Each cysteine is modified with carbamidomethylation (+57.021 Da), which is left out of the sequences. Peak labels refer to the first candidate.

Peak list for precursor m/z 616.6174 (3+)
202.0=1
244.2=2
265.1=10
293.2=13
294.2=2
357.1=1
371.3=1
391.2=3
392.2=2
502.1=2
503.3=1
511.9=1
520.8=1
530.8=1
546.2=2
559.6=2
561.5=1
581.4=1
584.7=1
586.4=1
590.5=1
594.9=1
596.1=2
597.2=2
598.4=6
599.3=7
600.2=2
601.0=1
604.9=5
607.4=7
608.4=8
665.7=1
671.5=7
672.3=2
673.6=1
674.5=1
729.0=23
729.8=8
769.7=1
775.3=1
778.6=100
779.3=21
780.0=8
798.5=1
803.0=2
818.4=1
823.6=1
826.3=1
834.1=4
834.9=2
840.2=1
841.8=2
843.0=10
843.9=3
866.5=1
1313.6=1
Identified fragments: y11²⁺ 671.5 | y12²⁺ +D 729.0 | y13²⁺ +V 778.6 | y14²⁺ +E 843.0 | b2 +YE 293.2 | b13²⁺ 803.0 | y5-H2O 599.3 | y14-H2O²⁺ 834.1 | b10-H2O²⁺ 607.4 | a2 265.1
Best candidate: YEVDGYVYNKDEEPK
Match probability: 99%
Modified residues: none
Chemical formula: C83H118N18O30
Share of listed intensity explained: 61%
Bond coverage: 5 of 14
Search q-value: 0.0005
Observed mass: 1846.830 Da

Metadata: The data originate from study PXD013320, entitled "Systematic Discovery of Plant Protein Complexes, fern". The material is from Ceratopteris richardii. The sample: run type: fraction series; material: frond extract; extract: native extract, size exclusion chromatography. Cleaved with trypsin. Mass spectrometer: Orbitrap Fusion. Fragment masses are of low resolution, good to about 0.5 m/z.